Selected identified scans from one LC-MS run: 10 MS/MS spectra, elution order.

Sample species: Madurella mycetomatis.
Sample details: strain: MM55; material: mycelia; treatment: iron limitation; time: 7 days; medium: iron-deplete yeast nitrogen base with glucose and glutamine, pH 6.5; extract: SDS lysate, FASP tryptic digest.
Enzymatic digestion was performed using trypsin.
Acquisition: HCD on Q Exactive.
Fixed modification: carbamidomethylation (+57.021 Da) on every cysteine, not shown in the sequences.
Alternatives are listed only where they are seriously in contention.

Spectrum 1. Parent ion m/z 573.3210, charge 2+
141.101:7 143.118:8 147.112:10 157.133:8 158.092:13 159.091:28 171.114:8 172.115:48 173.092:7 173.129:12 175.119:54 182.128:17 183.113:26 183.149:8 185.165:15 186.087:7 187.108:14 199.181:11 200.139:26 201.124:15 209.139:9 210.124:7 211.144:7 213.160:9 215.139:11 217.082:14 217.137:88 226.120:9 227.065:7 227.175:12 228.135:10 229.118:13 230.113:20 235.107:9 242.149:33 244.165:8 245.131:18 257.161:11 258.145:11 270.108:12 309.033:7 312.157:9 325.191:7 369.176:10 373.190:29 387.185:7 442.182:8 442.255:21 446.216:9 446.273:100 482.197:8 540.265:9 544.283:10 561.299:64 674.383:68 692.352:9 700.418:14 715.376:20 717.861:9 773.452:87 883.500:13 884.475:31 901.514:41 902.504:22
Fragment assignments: 175.119: y1 +R; 446.273: y4 +TAV; 561.299: y5 +D; 674.383: y6 +I; 773.452: y7 +V; 901.514: y8 +Q; 245.131: b2 +ML; 373.190: b3 +Q; 158.092: y1-NH3; 257.161: y2-NH3; 883.500: y8-H2O; 884.475: y8-NH3; 442.255: y8-H2O++; 217.137: a2; 143.118: AV-CO internal; 171.114: AV internal; 173.092: TA internal; 185.165: VI-CO internal; 200.139: QV-CO internal; 201.124: ID-CO internal; 213.160: VI internal; 217.082: DT internal; 228.135: QV internal; 229.118: ID internal; 242.149: LQ internal; 387.185: DTAV internal
Best match: MLQVIDTAVR (high)

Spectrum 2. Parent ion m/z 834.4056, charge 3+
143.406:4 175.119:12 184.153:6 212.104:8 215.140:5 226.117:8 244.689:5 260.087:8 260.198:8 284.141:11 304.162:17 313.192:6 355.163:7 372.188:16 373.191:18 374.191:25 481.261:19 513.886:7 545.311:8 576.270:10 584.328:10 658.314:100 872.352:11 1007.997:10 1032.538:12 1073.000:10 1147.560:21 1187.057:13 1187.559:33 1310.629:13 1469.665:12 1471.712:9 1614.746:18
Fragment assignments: 175.119: y1 +R; 304.162: y2 +E; 658.314: y5 +PQE; 1469.665: y12; 1187.057: y19++; 1032.538: b8; 355.163: PQE internal; 1187.559: y19++ iso1
Best match: KTEEFQLRPLGWENDPQEER (fairly high)

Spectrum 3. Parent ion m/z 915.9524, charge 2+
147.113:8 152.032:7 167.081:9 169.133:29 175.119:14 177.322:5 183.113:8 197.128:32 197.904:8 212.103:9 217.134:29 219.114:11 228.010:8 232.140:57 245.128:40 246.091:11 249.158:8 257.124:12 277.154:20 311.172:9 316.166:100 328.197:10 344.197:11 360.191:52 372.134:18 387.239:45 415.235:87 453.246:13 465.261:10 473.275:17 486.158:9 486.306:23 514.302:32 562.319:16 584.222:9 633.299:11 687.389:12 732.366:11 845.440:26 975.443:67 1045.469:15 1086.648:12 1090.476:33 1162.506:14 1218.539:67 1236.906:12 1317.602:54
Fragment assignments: 175.119: y1 +R; 232.140: y2 +G; 633.299: y6; 732.366: y7 +V; 975.443: y9 +NE; 1090.476: y10 +N(+0.98); 1218.539: y12 +GA; 1317.602: y13 +V; 197.128: b2 +VP; 344.197: b3 +F; 415.235: b4 +A; 514.302: b5 +V; 169.133: a2; 387.239: a4; 486.306: a5; 217.134: PF-CO internal; 219.114: FA internal; 245.128: PF internal; 316.166: PFA internal
Best match: VPFAVVGAN(+0.98)NEVTNADGR (high)

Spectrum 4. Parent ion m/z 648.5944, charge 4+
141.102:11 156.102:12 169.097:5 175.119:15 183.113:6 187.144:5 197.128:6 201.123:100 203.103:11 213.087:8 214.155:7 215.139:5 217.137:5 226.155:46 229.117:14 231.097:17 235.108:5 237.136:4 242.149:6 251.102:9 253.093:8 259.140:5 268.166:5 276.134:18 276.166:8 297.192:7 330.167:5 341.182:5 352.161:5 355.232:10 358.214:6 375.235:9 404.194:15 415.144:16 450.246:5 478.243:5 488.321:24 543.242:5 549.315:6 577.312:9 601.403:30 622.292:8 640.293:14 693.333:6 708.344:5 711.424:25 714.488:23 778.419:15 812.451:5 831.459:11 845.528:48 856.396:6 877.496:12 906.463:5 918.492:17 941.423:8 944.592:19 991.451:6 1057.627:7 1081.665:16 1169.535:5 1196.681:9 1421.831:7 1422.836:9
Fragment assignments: 175.119: y1 +R; 276.166: y2 +T; 375.235: y3 +V; 488.321: y4 +L; 601.403: y5 +I; 714.488: y6 +I; 845.528: y7 +M; 944.592: y8 +V; 1081.665: y9 +H; 1196.681: y10 +D; 1421.831: y12 +PK; 711.424: y12++; 812.451: y14++ +SD; 918.492: y16++ +PD; 229.117: b2 +DI; 330.167: b3 +T; 1169.535: b11; 259.140: y2-NH3; 358.214: y3-NH3; 201.123: a2; 141.102: AP-CO internal; 169.097: AP internal; 187.144: IT-CO internal; 197.128: IT-H2O internal; 203.103: TE-CO internal; 213.087: PD internal; 215.139: IT internal; 226.155: PK internal; 231.097: TE internal; 237.136: HV internal; 253.093: DH internal; 297.192: APK internal; 341.182: KPD internal; 352.161: DHV internal; 415.144: PDSD internal; 478.243: PKDH internal; 577.312: PKDHV internal; 640.293: PKPDSD internal; 1422.836: y12 iso1
Best match: DITEAPKPDSDPKDHVMIILVTR with an M+1 precursor (high)

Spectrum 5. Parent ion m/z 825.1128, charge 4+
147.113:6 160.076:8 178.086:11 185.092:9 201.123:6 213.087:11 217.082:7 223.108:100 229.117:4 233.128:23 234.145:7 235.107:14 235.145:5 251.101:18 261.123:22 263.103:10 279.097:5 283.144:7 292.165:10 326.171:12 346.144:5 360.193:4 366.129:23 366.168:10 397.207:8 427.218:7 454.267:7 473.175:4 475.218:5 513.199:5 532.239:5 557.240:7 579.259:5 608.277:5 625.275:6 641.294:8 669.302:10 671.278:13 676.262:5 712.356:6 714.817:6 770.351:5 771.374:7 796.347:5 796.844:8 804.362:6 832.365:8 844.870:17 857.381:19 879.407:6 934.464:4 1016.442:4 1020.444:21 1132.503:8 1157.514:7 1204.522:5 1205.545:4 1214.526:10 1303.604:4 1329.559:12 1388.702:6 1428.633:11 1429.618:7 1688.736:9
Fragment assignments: 147.113: y1 +K; 234.145: y2 +S; 397.207: y3 +Y; 557.240: y4 +C; 671.278: y5 +N; 770.351: y6 +V; 857.381: y7 +S; 1020.444: y8 +Y; 1157.514: y9 +H; 579.259: y9++; 1214.526: y10 +G; 1329.559: y11 +D; 1428.633: y12 +V; 714.817: y12++; 796.347: y13++ +Y; 1688.736: y14 +P; 844.870: y14++; 251.101: b2 +SY; 366.129: b3 +D; 513.199: b4 +F; 676.262: b5 +Y; 804.362: b6 +K; 1016.442: b8 +PD; 1132.503: y19-H2O++; 1429.618: b12-NH3; 796.844: b13-NH3++; 223.108: a2; 185.092: PD-CO internal; 201.123: DL-CO internal; 213.087: PD internal; 217.082: SE internal; 229.117: DL internal; 233.128: YP-CO internal; 235.107: DF-CO internal; 261.123: YP internal; 263.103: DF internal; 279.097: YD internal; 292.165: YK internal; 326.171: PDL internal; 360.193: PYV internal; 427.218: PDLT internal; 454.267: KPDL internal; 473.175: DGHY internal; 475.218: PYVD internal; 532.239: PYVDG internal; 669.302: PYVDGH internal
Best match: SYDFYKPDLTSEYPYVDGHYSVNCYSK (high)

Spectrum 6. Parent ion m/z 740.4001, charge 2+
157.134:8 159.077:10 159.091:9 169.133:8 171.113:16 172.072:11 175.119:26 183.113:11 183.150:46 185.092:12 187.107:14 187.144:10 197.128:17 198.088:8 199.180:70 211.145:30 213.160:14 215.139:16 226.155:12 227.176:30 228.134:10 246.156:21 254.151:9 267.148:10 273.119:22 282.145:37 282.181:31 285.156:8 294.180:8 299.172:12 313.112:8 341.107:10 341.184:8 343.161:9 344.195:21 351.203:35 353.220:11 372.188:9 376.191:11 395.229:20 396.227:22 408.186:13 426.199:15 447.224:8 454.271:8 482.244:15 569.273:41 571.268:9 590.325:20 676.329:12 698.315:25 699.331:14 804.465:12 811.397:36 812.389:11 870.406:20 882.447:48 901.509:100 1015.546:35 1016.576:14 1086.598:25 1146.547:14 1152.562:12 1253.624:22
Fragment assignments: 294.180: y2 +FK; 351.203: y3 +G; 482.244: y4 +M; 569.273: y5 +S; 698.315: y6 +E; 811.397: y7 +L; 882.447: y8 +A; 1152.562: y11 +GNV; 1253.624: y12 +T; 227.176: b2 +LL; 199.180: a2; 273.119: TGN internal; 285.156: NVA internal; 372.188: TGNV internal
Best match: LLTGNVALESMGFK (high)

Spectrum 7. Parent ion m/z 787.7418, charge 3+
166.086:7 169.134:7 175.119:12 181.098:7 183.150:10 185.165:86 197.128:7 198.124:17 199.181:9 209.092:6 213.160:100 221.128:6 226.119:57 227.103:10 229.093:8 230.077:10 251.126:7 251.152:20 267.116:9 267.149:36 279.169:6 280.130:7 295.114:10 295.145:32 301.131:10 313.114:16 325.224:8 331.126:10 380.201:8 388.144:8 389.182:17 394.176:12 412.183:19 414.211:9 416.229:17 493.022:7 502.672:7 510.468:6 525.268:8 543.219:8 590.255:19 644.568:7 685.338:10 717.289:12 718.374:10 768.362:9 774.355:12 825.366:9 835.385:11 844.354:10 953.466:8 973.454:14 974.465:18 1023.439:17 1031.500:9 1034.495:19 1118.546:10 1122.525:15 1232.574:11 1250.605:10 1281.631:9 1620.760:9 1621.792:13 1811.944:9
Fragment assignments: 166.086: y1 +F; 279.169: y2 +L; 416.229: y3 +H; 1023.439: y8; 1250.605: y10 +KV; 213.160: b2 +VL; 185.165: a2; 325.224: PVK internal; 389.182: PQY internal; 414.211: YHL internal; 590.255: PQYGGS internal
Best match: VLIPQYGGSPVKVGEEEYHLF (fairly high)

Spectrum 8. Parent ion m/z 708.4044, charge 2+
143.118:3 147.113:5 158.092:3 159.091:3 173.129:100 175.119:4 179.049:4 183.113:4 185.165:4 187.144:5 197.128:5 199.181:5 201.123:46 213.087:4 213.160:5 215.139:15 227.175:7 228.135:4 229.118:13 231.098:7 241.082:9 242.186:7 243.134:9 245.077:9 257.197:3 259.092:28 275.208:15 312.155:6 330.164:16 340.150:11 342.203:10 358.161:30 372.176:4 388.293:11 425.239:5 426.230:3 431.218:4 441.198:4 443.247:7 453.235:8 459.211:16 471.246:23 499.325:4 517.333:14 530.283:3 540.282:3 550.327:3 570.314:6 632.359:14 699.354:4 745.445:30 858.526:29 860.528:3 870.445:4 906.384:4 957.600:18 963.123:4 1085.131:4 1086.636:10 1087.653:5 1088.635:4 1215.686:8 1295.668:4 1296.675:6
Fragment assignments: 147.113: y1 +K; 275.208: y2 +K; 388.293: y3 +L; 517.333: y4 +E; 632.359: y5 +D; 745.445: y6 +L; 858.526: y7 +I; 957.600: y8 +V; 1086.636: y9 +E; 1215.686: y10 +E; 201.123: b2 +SL; 330.164: b3 +E; 459.211: b4 +E; 257.197: y2-H2O; 499.325: y4-H2O; 183.113: b2-H2O; 312.155: b3-H2O; 441.198: b4-H2O; 173.129: a2; 185.165: VI-CO internal; 199.181: IL-CO internal; 213.160: VI internal; 215.139: LE-CO internal; 227.175: IL internal; 229.118: EV internal; 231.098: EE-CO internal; 241.082: EE-H2O internal; 242.186: LK internal; 243.134: LE internal; 245.077: DE internal; 259.092: EE internal; 340.150: EEV-H2O internal; 342.203: EVI internal; 358.161: EEV internal; 372.176: LEE internal; 471.246: LEEV internal
Best match: SLEEVILDELKK (high)

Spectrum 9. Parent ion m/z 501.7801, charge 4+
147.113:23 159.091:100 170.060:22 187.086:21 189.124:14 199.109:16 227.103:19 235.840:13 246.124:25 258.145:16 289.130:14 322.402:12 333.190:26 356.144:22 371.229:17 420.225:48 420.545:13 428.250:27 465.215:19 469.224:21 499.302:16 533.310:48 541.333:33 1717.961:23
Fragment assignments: 147.113: y1 +K; 333.190: y2 +W; 420.225: y3 +S; 533.310: y4 +I; 258.145: b2 +KE; 371.229: b3 +I; 428.250: b4 +G; 541.333: b5 +L; 199.109: PE-CO internal; 227.103: PE internal; 356.144: PEE internal; 159.091: Imm-W
Best match: KEIGLWFKPEELISWK with an M+1 precursor (high)

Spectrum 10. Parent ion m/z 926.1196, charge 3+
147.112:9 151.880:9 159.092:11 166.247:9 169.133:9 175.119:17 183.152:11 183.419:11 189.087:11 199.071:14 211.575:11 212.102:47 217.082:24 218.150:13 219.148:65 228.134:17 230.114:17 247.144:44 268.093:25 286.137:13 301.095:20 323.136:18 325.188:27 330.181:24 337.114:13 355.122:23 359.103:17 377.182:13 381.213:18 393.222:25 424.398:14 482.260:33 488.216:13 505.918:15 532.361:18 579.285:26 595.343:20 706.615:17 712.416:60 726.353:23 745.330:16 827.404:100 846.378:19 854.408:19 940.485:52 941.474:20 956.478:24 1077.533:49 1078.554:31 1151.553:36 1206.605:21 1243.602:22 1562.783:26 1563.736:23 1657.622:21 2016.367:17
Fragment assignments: 175.119: y1 +R; 393.222: y3 +FA; 579.285: y5 +GE; 726.353: y6 +F; 827.404: y7 +T; 940.485: y8 +I; 1077.533: y9 +H; 1562.783: y13; 247.144: b2 +VF; 330.181: b3-H2O; 219.148: a2; 325.188: PNL internal; 377.182: FTQ internal
Best match: VFTQPNLGEEVDLEQHITFGEFAR (fairly high)